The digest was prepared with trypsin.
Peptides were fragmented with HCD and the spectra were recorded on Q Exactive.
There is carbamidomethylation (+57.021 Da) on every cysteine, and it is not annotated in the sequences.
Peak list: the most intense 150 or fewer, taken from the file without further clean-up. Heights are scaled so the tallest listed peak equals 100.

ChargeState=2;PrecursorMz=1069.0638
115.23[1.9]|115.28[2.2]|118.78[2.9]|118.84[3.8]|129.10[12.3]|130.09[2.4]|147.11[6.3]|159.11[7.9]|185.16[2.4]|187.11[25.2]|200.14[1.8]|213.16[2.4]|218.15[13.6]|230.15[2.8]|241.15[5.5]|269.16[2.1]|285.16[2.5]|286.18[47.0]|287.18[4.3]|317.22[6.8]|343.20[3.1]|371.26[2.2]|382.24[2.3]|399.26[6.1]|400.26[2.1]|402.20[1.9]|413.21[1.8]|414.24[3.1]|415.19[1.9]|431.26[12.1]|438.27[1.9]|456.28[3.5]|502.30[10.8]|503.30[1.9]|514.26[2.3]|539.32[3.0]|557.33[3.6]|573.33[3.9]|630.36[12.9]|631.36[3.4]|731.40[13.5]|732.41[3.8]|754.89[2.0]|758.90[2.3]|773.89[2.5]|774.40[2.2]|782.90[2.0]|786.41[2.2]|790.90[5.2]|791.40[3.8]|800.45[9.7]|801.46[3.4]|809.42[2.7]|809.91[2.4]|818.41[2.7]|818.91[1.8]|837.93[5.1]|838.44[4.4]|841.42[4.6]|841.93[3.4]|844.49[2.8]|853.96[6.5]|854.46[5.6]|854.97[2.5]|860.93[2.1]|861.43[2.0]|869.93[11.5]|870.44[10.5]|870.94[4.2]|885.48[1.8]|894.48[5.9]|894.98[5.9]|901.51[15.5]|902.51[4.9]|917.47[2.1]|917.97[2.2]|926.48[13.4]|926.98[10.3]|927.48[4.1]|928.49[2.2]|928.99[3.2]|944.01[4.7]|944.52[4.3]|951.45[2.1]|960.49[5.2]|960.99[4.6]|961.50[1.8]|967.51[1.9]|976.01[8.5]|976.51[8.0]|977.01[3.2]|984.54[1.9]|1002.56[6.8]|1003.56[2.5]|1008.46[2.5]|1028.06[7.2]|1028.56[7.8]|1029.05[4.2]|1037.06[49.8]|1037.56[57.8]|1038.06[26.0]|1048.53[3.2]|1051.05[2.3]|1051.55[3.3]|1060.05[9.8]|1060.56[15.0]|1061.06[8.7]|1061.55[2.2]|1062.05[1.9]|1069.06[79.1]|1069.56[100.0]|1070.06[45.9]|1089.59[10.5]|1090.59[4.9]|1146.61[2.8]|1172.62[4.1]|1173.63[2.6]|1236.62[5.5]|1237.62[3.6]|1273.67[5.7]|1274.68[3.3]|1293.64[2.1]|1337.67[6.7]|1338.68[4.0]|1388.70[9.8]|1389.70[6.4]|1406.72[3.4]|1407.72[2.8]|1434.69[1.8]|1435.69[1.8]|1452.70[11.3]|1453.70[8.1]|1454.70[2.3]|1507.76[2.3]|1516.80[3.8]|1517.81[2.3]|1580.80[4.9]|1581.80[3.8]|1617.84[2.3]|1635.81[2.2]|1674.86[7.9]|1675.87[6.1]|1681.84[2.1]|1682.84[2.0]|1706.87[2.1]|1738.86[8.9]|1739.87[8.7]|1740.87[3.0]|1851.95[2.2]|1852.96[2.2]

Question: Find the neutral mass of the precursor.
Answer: Applying (m/z − 1.00728) × 2 yields 2136.113 Da.

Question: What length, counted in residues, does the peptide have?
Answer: 22 residues in total.

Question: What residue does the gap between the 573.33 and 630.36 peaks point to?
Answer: Taking the difference yields 57.03, in agreement with glycine (G), residue mass 57.02.

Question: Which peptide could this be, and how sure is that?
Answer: SVVIGTKDTM[Oxidation]STGLTGAANVAK, 0.99

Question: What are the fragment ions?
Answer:
* 1069.56 = prec++ isotope
* 1069.06 = prec++
* 1037.56 = prec-CH4SO++ isotope
* 1037.06 = prec-CH4SO++
* 286.18 = b3+
* 1070.06 = prec++ 2nd isotope
* 1038.06 = prec-CH4SO++ 2nd isotope
* 187.11 = b2+
* 901.51 = b9+
* 1060.56 = prec-NH3++
* 218.15 = y2+
* 731.40 = y8+
* 926.48 = y19++
* 630.36 = y7+
* 129.10 = y1-H2O+
* 431.26 = y4+
* 869.93 = y18++
* 1452.70 = y15+
* 502.30 = y5+
* 870.44 = y18++ isotope
* 1089.59 = y12+
* 926.98 = y19++ isotope
* 1060.05 = prec-H2O++
* 1388.70 = b14-H2O+
* 800.45 = b8+
* 1738.86 = y18+
* 1061.06 = prec-NH3++ isotope
* 1739.87 = y18+ isotope
* 976.01 = y20++
* 1453.70 = y15+ isotope
* 976.51 = y20++ isotope
* 159.11 = a2+
* 1674.86 = y18-CH4SO+
* 317.22 = y3+
* 1002.56 = y11+
* 1337.67 = y14+
* 1389.70 = b14-H2O+ isotope
* 147.11 = y1+
* 1675.87 = y18-CH4SO+ isotope
* 399.26 = b4+
* 894.48 = y19-CH4SO++
* 894.98 = y19-CH4SO++ isotope
* 1273.67 = y14-CH4SO+
* 1236.62 = b12+
* 960.49 = b20++
* 790.90 = y16++
* 837.93 = y18-CH4SO++
* 1580.80 = y16+
* 1090.59 = y12+ isotope
* 902.51 = b9+ isotope
* 944.01 = y20-CH4SO++
* 960.99 = b20++ isotope
* 841.42 = y17++
* 838.44 = y18-CH4SO++ isotope
* 944.52 = y20-CH4SO++ isotope
* 287.18 = b3+ isotope
* 870.94 = y18++ 2nd isotope
* 1172.62 = y13-CH4SO+
* 927.48 = y19++ 2nd isotope
* 1338.68 = y14+ isotope
* 573.33 = y6+
* 791.40 = y16++ isotope
* 732.41 = y8+ isotope
* 1581.80 = y16+ isotope
* 1516.80 = y16-CH4SO+
* 557.33 = b6+
* 1237.62 = b12+ isotope
* 456.28 = b5+
* 631.36 = y7+ isotope
* 801.46 = b8+ isotope
* 841.93 = y17++ isotope
* 1406.72 = b14+
* 1274.68 = y14-CH4SO+ isotope
* 1048.53 = b10+
* 977.01 = y20++ 2nd isotope
* 414.24 = y4-NH3+
* 343.20 = int. LTGA
* 539.32 = b6-H2O+
* 1740.87 = y18+ 2nd isotope
* 844.49 = y9+
* 1407.72 = b14+ isotope
* 230.15 = int. TK
* 809.42 = b17-H2O++
* 818.41 = b17++
* 1173.63 = y13-CH4SO+ isotope
* 773.89 = b16-H2O++
* 285.16 = int. ANV
* 1003.56 = y11+ isotope
* 185.16 = int. VI-CO
* 809.91 = b17-H2O++ isotope
* 130.09 = y1-NH3+
* 213.16 = int. VI
* 1454.70 = y15+ 2nd isotope
* 758.90 = y16-CH4SO++
* 1617.84 = y17-CH4SO+
* 1507.76 = b15+
* 1517.81 = y16-CH4SO+ isotope
* 917.97 = y19-H2O++ isotope
* 371.26 = a4+
* 774.40 = b16-H2O++ isotope
* 1852.96 = y19+ isotope
* 1635.81 = b17+
* 1851.95 = y19+
* 400.26 = int. IGTK
* 1293.64 = b13+
* 860.93 = y18-H2O++
* 1681.84 = y17+
* 917.47 = y19-H2O++
* 1706.87 = b18+
* 861.43 = y18-H2O++ isotope
* 782.90 = b16++
* 1682.84 = y17+ isotope
* 402.20 = int. GTKD
* 438.27 = b5-H2O+
* 984.54 = y11-H2O+
* 967.51 = y20-NH3++
* 503.30 = y5+ isotope
* 961.50 = b20++ 2nd isotope
* 818.91 = b17++ isotope
* 1435.69 = y15-H2O+ isotope
* 200.14 = y2-H2O+
* 1434.69 = y15-H2O+

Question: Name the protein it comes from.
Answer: Perilipin-4 (PLIN4, Q96Q06), residues 559 to 580.

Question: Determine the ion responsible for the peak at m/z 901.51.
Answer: You are looking at b9+ at m/z 901.51, which corresponds to the first 9 residues (SVVIGTKDT), charge 1+.

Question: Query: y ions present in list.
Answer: y1, y2, y3, y4, y5, y6, y7, y8, y9, y11, y12, y14, y15, y16, y17, y18, y19 and y20.

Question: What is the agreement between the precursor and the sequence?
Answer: A theoretical m/z of 1069.0621 puts the error at +1.6 ppm.